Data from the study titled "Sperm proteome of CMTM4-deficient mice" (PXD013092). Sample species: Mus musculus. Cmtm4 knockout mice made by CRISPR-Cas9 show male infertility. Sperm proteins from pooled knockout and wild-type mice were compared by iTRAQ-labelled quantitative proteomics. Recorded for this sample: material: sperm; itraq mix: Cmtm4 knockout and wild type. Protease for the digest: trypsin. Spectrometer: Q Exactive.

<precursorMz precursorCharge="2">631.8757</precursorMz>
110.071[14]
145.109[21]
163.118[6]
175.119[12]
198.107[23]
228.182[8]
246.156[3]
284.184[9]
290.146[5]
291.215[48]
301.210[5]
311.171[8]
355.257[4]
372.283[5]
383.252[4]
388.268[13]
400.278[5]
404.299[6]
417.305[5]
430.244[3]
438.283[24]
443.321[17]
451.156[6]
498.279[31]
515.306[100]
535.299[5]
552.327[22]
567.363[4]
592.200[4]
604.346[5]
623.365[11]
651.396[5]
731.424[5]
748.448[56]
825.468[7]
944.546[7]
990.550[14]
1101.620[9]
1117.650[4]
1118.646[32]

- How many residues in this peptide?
  It contains 8 residues.

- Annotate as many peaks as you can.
  - 291.215: y1
- 438.283: y2
- 552.327: y3
- 651.396: y4
- 748.448: y5
- 301.210: b1
- 400.278: b2
- 515.306: b3
- 825.468: b6
- 535.299: y3-NH3
- 731.424: y5-NH3
- 383.252: b2-NH3
- 498.279: b3-NH3
- 372.283: a2
- 623.365: precursor-NH3(2+)
- 311.171: PVN internal
- 145.109: intact tag

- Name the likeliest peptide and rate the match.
  [iTRAQ4plex]-RVDPVNFK[iTRAQ4plex]
Confidence: 0.99

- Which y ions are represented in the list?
  y1, y2, y3, y4 and y5.